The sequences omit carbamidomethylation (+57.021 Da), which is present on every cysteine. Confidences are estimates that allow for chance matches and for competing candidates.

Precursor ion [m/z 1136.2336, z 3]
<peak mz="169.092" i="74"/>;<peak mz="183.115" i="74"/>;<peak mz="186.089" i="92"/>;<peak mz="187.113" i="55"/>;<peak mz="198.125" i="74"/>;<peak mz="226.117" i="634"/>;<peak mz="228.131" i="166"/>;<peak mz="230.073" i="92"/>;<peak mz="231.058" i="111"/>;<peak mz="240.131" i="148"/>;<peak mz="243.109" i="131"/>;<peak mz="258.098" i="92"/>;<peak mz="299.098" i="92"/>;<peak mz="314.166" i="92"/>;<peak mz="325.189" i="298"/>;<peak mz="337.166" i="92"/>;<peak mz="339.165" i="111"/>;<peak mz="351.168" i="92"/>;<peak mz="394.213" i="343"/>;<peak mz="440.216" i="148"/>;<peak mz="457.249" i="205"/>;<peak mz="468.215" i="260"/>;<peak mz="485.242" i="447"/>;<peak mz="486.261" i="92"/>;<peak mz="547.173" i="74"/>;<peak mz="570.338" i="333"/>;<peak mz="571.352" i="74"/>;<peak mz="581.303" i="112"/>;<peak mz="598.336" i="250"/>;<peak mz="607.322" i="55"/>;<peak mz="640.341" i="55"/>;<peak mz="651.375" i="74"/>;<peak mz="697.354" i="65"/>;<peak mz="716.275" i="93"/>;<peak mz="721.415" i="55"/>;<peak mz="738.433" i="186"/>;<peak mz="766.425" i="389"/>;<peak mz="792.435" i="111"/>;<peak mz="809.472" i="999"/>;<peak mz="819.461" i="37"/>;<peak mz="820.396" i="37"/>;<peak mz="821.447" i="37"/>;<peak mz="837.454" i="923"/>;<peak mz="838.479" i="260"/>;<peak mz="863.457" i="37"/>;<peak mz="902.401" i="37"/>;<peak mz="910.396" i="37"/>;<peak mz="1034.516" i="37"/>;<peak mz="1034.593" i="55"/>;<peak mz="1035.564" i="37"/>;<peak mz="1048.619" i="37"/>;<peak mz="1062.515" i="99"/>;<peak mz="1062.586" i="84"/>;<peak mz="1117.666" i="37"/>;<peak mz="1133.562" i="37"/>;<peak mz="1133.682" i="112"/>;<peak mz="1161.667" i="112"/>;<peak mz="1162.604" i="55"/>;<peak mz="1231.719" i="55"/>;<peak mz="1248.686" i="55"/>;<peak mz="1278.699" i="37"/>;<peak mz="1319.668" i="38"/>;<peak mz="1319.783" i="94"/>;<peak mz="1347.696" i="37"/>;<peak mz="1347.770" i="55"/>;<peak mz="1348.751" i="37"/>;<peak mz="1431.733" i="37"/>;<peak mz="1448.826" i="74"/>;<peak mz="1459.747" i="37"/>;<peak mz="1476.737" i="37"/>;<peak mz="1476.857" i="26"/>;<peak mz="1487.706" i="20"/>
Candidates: {"RAAGELPAAPQVSVEEASANLAELLNAGLGGSDND": "90%"}
Modified residues: none | Elemental formula: C142H232N42O55 | Calculated mass: 3405.6648 Da | Mass error: +4.2 ppm | Matched intensity: 58% | Cleavages seen: 9 of 34 | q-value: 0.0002 | Precursor neutral mass: 3405.679 Da | Stretches of unproven order: R1-E5, P7-A8, P10-Q11, E16-D35
Assigned peaks:
m/z 230.073: y2-H2O
m/z 231.058: y2-NH3
m/z 243.109: internal NAG
m/z 325.189: internal PQV
m/z 339.165: b4-NH3
m/z 457.249: a5
m/z 468.215: b5-NH3
m/z 485.242: b5
m/z 547.173: y6-NH3
m/z 570.338: a6
m/z 581.303: b12++
m/z 598.336: b6
m/z 640.341: internal PQVSVE
m/z 716.275: y8-H2O
m/z 738.433: a8
m/z 766.425: b8
m/z 809.472: a9
m/z 819.461: b9-H2O
m/z 837.454: b9
m/z 1034.593: a11
m/z 1062.586: b11
m/z 1161.667: b12
m/z 1248.686: b13
m/z 1347.770: b14
m/z 1348.751: b14 isotope
m/z 1459.747: b15-NH3
m/z 1476.737: b15

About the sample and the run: The proteins had been digested by trypsin.